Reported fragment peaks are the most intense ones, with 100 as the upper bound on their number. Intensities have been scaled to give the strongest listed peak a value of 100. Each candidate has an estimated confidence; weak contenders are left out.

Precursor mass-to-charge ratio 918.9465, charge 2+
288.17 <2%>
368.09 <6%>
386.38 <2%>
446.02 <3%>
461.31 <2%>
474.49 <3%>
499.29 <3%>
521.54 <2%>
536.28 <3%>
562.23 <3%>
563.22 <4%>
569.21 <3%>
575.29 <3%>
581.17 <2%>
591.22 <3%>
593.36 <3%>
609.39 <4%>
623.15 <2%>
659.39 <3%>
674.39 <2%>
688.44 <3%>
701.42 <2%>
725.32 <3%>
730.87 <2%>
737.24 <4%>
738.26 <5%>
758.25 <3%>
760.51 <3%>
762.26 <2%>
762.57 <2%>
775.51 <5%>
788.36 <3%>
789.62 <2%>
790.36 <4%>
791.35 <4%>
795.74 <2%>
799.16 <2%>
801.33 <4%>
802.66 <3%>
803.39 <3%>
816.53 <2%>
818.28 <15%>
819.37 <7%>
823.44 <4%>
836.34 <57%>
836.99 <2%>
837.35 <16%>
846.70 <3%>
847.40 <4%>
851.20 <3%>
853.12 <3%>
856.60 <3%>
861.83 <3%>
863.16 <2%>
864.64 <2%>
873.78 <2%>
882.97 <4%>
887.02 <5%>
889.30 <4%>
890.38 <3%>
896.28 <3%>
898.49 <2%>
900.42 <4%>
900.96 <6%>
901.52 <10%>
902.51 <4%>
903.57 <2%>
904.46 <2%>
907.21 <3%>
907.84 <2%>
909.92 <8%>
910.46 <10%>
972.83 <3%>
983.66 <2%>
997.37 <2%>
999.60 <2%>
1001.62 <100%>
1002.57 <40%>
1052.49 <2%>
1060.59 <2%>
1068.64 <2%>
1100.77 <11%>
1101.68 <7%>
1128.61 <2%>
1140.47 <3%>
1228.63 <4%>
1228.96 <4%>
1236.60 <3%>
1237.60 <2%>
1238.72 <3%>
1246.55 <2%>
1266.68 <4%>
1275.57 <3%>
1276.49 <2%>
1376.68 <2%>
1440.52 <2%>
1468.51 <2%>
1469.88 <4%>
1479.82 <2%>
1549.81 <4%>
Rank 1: DQDSYQVPESTLSVLR
Assignment confidence: very strong
PTMs: none
Calculated mass: 1835.8901 Da
Explained intensity: 50%
Taxon: Prymnesium parvum
Observed mass: 1835.878 Da
Residues the ladder does not order: D1-Y5, P8-E9, T11-L12, S13-V14, L15-R16
What each peak is:
288.17  y2+
474.49  y4+
581.17  a5+
591.22  b5-H2O+
609.39  b5+
688.44  y6+
737.24  b6+
775.51  y7+
818.28  b7-H2O+
836.34  b7+
909.92  precursor-H2O++
983.66  y9-H2O+
1001.62  y9+
1002.57  y9+ 13C
1100.77  y10+
1101.68  y10+ 13C
1228.63  y11+
1549.81  b14+

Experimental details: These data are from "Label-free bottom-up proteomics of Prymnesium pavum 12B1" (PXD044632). Organism of origin: Prymnesium parvum. Proteins were subjected to digestion with trypsin. Data were collected with CID fragmentation on Orbitrap Fusion. MS2 resolution: low (0.5 m/z tolerance).